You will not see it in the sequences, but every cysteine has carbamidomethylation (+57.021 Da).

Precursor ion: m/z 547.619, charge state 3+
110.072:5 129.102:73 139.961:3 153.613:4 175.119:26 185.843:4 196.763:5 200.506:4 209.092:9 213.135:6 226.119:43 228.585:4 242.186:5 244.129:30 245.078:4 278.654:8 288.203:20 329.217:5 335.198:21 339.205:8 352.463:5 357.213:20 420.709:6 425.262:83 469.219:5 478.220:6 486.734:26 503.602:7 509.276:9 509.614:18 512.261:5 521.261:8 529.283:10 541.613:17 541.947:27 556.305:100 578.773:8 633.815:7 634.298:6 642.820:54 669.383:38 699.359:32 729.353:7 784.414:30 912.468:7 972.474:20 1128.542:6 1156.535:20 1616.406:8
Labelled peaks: 175.119 is y1 +R, 288.203 is y2 +I, 425.262 is y3 +H, 213.135 is y3++, 556.305 is y4 +M, 278.654 is y4++, 669.383 is y5 +L, 335.198 is y5++, 784.414 is y6 +D, 912.468 is y7 +Q, 521.261 is y8++ +E, 1156.535 is y9 +D, 578.773 is y9++, 642.820 is y10++ +K, 699.359 is y11++ +I, 509.276 is y12+++ +K, 244.129 is b2 +DK, 357.213 is b3 +I, 486.734 is b8++, 512.261 is y8-H2O++, 633.815 is y10-H2O++, 226.119 is b2-H2O, 339.205 is b3-H2O, 420.709 is b7-NH3++, 478.220 is b8-NH3++, 329.217 is a3, 541.613 is parent-H2O+++, 541.947 is parent-NH3+++, 242.186 is KI internal, 245.078 is DE internal, 110.072 is imm H
Sequence: DKIKDEQDLMHIR
How sure: 99%
Elemental formula: C69H117N21O23S
Monoisotopic mass: 1639.8352 Da
Share of listed intensity explained: 78%
Backbone bonds with an ion: 12 of 12
Species: Homo sapiens
Measured neutral mass: 1639.835 Da
Order not fixed by the main ion series: none

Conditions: Biological source: Homo sapiens. Peptides were produced with trypsin as the protease. These are HCD spectra.